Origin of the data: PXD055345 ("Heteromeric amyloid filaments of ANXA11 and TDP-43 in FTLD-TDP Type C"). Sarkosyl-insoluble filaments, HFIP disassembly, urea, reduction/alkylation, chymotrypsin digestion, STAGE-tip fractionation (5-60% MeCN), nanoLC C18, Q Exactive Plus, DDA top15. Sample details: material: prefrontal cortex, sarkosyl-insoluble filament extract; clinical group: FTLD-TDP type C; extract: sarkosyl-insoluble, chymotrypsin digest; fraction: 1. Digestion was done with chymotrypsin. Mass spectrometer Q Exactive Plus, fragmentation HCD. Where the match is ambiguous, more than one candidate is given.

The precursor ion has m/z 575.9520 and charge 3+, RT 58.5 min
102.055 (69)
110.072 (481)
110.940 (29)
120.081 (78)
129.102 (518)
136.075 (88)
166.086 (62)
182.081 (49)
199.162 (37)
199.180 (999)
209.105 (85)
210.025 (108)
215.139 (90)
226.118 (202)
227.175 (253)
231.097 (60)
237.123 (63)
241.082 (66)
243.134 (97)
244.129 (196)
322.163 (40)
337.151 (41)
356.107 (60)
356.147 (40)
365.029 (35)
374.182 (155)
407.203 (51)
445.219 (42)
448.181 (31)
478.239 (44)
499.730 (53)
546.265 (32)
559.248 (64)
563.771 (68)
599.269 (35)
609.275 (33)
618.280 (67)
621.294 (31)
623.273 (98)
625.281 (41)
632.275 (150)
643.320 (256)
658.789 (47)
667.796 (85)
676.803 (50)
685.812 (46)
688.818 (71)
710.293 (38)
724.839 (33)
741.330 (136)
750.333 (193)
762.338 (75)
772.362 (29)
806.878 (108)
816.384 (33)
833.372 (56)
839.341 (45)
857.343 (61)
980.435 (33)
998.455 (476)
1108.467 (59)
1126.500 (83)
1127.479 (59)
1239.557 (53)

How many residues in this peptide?
Peptide length = 15 residues.

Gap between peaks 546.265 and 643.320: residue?
Difference 97.055, in line with proline (P) (residue mass 97.053).

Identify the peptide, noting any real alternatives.
LLEEDKPEEPTAHAF [0.90]

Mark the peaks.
[(102.06, "imm E"), (110.07, "imm H"), (120.08, "imm F"), (166.09, "y1"), (199.18, "a2"), (209.11, "int(AH)"), (215.14, "int(LE-28)"), (227.18, "b2"), (237.12, "y2"), (243.13, "int(LE)"), (244.13, "int(DK)"), (322.16, "y6^2+"), (356.15, "int(PEE)"), (374.18, "y3"), (407.20, "int(PTAH)"), (445.22, "y4"), (478.24, "int(PTAHA)"), (499.73, "y9^2+"), (546.27, "y5"), (621.29, "y11^2+"), (625.28, "int(PEEPTA)"), (643.32, "y6"), (676.80, "y12-18^2+"), (685.81, "y12^2+"), (741.33, "y13-18^2+"), (750.33, "y13^2+"), (772.36, "y7"), (806.88, "y14^2+"), (998.46, "y9")]

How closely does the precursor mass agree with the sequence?
The calculated value is m/z 575.9492, and the resulting error is +4.9 ppm.

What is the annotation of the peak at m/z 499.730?
At m/z 499.730: y9^2+, corresponding to the last 9 residues (PEEPTAHAF), charge 2+.